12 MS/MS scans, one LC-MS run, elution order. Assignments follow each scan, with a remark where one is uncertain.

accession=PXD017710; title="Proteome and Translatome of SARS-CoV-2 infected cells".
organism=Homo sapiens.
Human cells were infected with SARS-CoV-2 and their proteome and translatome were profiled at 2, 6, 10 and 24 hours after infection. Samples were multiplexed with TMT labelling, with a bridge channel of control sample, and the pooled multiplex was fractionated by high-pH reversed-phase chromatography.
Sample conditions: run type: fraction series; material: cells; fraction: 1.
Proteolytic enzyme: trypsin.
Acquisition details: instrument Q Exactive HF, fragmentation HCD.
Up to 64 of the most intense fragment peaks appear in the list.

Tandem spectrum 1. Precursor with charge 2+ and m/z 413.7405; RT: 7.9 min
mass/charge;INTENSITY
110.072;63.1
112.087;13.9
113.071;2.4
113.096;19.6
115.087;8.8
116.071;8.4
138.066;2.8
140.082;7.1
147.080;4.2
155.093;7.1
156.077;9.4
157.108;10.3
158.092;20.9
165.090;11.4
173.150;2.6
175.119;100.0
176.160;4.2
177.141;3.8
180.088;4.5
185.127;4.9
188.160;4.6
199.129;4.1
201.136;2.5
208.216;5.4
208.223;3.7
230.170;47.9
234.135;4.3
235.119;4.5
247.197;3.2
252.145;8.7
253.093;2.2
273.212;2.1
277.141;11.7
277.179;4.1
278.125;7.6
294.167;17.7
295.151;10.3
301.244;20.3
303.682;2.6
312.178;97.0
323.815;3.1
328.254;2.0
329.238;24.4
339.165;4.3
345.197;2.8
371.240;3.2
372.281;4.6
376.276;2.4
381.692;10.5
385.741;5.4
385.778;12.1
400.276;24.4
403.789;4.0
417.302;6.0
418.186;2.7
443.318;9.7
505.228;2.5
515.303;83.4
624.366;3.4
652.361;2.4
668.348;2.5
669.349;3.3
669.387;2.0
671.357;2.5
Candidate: unknown

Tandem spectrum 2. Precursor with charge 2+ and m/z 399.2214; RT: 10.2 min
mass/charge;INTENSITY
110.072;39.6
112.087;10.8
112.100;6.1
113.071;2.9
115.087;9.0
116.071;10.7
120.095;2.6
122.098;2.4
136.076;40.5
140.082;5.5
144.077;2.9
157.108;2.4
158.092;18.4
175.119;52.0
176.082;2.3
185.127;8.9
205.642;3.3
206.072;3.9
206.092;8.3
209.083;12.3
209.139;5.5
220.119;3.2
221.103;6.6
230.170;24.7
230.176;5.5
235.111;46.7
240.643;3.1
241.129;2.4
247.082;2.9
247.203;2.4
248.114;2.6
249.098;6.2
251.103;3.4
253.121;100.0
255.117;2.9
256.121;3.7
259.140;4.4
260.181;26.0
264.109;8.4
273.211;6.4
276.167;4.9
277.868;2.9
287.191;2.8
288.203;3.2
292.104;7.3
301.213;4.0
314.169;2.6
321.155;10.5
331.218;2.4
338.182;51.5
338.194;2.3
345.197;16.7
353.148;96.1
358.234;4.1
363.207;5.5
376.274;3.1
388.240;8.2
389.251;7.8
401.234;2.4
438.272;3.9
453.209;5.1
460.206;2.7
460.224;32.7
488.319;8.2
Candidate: no peptide assigned

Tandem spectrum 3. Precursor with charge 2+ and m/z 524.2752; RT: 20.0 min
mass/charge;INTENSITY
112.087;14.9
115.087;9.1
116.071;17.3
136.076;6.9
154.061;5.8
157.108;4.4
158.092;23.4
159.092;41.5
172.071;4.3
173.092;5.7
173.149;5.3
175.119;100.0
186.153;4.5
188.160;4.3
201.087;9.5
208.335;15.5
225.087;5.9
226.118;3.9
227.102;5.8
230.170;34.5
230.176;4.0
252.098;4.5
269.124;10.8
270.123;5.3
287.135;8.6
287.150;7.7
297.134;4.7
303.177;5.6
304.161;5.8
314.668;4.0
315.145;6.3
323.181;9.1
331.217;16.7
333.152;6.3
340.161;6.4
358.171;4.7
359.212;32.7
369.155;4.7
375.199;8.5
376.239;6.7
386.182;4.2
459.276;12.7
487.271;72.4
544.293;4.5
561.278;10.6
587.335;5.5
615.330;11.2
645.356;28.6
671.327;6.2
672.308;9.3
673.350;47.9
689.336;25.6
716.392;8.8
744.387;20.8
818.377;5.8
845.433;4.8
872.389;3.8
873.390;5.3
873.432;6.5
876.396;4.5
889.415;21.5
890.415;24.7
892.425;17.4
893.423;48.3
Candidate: no reliable match

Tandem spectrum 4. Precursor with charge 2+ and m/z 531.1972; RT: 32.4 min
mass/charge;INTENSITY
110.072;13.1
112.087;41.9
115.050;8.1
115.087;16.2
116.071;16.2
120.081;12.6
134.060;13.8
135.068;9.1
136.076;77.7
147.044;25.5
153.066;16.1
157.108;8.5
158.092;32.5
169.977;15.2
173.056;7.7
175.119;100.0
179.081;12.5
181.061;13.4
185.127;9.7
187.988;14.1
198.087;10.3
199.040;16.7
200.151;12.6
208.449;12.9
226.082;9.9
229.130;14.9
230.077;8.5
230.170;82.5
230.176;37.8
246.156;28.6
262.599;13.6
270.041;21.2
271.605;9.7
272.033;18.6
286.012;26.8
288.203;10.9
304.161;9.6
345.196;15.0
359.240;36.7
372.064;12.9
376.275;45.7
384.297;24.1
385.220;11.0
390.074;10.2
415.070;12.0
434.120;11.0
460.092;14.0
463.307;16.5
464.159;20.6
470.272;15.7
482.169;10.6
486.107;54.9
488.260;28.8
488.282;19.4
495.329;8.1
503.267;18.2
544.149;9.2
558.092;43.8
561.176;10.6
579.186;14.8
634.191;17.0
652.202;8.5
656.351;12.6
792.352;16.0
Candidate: no confident match

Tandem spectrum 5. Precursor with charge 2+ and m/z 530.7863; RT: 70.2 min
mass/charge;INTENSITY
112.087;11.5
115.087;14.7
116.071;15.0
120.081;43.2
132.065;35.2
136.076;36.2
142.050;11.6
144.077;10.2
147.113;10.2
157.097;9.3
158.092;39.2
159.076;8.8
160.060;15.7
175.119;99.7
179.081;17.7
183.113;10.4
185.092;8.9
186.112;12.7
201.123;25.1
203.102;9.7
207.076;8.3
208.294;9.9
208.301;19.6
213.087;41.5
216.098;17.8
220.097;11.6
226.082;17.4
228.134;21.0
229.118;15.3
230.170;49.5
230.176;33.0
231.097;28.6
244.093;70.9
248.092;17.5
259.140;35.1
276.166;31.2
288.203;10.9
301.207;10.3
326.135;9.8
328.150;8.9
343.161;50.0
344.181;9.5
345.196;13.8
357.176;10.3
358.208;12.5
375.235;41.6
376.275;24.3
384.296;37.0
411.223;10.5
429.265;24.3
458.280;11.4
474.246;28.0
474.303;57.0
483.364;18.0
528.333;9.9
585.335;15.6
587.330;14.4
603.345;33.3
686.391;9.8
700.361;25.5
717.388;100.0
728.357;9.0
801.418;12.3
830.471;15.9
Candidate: no peptide assigned

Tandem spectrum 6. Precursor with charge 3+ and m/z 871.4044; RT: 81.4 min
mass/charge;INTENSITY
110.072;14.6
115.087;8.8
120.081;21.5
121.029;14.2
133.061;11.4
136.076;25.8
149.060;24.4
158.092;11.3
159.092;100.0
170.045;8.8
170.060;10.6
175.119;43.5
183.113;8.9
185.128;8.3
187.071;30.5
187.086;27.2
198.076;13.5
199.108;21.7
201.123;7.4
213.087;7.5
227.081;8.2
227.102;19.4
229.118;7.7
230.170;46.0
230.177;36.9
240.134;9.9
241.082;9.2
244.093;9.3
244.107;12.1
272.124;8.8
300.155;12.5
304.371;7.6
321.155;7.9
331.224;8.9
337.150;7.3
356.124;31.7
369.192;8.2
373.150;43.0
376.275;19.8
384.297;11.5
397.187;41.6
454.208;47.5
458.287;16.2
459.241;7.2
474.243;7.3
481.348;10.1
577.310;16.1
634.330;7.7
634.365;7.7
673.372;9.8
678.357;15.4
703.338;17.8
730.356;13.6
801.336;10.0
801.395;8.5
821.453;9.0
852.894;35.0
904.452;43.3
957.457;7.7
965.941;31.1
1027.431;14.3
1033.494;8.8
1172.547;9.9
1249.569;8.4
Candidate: not identified

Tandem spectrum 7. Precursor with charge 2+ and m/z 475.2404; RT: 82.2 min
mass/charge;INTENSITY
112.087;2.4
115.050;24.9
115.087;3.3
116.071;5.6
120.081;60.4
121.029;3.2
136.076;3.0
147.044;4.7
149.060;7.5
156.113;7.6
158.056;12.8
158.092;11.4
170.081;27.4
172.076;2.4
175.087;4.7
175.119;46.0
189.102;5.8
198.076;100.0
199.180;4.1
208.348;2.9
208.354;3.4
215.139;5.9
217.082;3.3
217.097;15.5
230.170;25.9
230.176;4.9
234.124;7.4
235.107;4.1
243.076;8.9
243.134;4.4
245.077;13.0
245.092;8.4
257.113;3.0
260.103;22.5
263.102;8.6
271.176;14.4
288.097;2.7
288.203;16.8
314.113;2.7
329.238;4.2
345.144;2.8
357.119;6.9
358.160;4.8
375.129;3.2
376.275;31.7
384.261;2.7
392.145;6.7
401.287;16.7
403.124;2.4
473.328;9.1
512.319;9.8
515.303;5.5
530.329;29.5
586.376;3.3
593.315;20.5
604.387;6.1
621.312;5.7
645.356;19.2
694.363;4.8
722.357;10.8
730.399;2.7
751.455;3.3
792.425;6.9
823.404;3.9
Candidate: no peptide assigned

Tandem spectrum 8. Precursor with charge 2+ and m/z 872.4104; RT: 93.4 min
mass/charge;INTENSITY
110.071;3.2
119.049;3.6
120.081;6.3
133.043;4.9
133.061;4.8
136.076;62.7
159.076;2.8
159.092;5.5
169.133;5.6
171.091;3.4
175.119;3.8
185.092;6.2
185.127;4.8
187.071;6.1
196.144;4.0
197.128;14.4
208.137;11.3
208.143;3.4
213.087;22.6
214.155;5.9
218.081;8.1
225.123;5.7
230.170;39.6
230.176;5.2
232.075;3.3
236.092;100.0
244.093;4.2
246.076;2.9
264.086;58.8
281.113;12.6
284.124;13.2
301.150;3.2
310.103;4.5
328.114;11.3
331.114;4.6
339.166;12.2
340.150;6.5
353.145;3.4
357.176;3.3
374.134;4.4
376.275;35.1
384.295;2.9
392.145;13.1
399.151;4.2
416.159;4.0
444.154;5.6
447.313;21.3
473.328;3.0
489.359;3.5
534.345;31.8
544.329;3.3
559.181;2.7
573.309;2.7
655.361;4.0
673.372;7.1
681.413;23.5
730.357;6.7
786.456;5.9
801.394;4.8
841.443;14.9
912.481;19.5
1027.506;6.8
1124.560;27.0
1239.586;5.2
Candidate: no confident match

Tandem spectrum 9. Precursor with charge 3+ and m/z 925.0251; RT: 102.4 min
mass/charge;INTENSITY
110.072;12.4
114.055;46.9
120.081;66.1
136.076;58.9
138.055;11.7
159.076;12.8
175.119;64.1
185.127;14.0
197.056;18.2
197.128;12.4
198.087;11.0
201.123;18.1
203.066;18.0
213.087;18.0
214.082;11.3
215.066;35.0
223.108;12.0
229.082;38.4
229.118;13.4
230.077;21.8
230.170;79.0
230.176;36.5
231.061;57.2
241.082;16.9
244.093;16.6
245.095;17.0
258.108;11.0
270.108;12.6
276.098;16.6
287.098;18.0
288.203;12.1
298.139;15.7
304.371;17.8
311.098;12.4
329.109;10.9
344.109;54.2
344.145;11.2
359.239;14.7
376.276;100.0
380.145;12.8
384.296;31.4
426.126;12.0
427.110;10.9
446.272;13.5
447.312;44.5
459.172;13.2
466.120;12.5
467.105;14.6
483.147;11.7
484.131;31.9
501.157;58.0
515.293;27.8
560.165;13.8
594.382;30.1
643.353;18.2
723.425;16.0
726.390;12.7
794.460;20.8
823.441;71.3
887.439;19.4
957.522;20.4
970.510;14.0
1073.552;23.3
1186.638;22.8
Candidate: not identified

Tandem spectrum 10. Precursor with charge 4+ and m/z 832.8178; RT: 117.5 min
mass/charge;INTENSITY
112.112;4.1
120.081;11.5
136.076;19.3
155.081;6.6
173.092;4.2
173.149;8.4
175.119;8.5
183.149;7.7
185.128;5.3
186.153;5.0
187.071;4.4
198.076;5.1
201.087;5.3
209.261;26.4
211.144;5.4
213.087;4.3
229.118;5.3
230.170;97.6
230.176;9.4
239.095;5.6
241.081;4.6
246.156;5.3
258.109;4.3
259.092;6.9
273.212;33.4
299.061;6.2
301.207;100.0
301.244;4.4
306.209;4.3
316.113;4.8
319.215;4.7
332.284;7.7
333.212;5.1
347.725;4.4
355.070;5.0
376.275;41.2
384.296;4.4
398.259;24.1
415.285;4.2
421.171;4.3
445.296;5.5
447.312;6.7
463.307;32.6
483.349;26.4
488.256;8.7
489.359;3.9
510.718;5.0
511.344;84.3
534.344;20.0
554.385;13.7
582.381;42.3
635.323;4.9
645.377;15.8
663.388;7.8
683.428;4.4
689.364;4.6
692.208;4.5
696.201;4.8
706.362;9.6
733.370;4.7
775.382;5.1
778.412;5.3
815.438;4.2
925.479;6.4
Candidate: no reliable match

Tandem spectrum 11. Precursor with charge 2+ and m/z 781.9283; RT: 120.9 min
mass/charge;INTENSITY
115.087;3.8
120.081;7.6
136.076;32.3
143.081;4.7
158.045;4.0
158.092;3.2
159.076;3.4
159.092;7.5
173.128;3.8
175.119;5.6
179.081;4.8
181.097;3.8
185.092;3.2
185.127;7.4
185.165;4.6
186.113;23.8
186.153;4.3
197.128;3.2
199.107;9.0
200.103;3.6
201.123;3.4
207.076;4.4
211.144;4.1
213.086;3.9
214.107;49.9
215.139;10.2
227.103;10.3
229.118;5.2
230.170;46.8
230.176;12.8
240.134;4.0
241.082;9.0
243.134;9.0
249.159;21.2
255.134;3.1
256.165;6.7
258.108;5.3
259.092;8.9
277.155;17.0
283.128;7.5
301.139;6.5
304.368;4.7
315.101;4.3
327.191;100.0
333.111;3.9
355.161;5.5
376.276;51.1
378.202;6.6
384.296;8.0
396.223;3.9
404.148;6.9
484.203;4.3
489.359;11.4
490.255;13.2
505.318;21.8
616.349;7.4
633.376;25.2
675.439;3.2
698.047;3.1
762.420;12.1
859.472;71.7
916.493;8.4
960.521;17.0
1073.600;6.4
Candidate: none found

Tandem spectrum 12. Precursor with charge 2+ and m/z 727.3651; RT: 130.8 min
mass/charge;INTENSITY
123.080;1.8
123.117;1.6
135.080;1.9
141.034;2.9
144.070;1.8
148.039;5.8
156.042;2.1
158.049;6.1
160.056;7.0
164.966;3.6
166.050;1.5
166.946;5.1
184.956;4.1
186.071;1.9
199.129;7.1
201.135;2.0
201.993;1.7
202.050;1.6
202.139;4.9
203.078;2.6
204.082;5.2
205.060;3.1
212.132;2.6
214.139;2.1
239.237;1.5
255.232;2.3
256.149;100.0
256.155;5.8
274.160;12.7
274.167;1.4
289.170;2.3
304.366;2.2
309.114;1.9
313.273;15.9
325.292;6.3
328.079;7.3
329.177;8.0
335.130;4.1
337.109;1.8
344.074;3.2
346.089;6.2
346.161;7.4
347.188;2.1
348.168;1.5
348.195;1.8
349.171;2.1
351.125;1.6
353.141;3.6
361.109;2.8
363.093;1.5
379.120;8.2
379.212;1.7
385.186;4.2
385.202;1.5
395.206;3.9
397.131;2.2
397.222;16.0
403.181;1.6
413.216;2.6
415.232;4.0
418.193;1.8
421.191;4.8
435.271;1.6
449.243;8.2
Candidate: not identified